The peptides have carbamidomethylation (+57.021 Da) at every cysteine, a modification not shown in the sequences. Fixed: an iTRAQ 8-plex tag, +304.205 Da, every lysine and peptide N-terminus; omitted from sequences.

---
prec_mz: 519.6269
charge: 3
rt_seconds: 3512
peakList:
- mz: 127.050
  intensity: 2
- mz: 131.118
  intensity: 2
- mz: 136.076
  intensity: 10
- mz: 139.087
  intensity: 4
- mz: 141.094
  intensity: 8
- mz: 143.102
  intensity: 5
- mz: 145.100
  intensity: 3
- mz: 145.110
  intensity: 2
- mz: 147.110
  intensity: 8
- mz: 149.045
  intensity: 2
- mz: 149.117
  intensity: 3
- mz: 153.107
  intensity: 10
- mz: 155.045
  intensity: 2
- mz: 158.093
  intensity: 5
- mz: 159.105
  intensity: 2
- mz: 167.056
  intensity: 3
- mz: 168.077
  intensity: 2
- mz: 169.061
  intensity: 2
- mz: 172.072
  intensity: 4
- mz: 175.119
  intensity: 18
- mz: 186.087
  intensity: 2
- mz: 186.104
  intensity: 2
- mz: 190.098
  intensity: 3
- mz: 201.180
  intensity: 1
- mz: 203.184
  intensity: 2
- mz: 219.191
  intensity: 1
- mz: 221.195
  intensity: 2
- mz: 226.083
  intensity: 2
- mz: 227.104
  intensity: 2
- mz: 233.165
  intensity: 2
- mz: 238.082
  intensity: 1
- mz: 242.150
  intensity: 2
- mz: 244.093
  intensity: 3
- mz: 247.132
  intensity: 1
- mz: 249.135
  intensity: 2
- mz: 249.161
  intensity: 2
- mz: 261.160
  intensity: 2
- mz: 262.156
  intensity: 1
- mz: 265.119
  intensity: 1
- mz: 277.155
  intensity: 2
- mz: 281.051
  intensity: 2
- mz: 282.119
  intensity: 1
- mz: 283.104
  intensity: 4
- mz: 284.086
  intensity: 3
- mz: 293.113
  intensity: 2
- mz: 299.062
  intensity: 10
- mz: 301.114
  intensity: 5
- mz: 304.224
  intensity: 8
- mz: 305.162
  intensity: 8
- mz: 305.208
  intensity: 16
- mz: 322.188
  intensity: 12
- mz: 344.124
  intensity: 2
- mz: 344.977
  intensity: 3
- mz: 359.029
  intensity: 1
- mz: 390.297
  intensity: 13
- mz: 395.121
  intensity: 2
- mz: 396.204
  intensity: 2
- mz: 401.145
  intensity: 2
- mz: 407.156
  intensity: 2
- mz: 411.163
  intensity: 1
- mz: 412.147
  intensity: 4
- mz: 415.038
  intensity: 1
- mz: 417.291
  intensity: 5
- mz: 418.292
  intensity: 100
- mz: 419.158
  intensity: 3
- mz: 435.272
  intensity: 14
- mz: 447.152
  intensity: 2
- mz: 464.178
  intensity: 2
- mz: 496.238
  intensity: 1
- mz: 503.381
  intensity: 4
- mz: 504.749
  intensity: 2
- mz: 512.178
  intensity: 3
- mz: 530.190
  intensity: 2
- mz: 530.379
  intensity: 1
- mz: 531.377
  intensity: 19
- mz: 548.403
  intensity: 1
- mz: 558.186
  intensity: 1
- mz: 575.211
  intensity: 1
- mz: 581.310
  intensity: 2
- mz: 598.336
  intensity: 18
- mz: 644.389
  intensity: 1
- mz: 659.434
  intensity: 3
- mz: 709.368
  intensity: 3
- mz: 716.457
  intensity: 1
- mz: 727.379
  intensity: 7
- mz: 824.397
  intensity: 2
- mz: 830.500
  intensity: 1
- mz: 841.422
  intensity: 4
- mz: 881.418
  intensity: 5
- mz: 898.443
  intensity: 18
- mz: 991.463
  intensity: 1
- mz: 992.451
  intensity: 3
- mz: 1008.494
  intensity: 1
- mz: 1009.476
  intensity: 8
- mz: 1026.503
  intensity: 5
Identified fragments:
136.08	Imm-Y
158.09	y1-NH3
172.07	internal GN
175.12	y1
186.09	internal QG
226.08	internal NE-H2O
233.17	internal LF-CO
242.15	internal IQ
244.09	internal NE
249.16	internal YL-CO
261.16	internal LF
265.12	internal EY-CO
277.16	internal YL
283.10	internal GNE-H2O
293.11	internal EY
301.11	internal GNE
305.16	y2-NH3
322.19	y2
407.16	internal NEY
435.27	y3
464.18	internal GNEY
503.38	a2
504.75	y8-H2O++
531.38	b2
581.31	y4-NH3
598.34	y4
659.43	b3
709.37	y5-H2O
716.46	b4
727.38	y5
824.40	y6-NH3
830.50	b5
841.42	y6
881.42	y7-NH3
898.44	y7
1008.49	y8-H2O
1009.48	y8-NH3
1026.50	y8
Candidate: LIQGNEYLFR
Confidence: near certain
Could also be: none in contention
Modifications: only the fixed ones
Molecular formula: C65[13C]7H113N18[15N]O19
Theoretical neutral mass: 1555.8665 Da
Mass error: -4.9 ppm
Explained intensity: 43%
Measured neutral mass: 1555.859 Da
Residues the ladder does not order: L1-I2

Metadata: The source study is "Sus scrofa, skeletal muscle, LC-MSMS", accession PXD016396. The sample material stems from Sus scrofa domesticus. The sample: run type: fraction series; strain: Duroc x Landrace x Large White crossbred; material: longissimus dorsi skeletal muscle; multiplexed diets: control (1.31% lysine), lysine deficiency (0.83% lysine), lysine rescue, pooled reference; fraction: 8. Protease: trypsin. The fragmentation method was HCD, and the measurements were made on Orbitrap Fusion.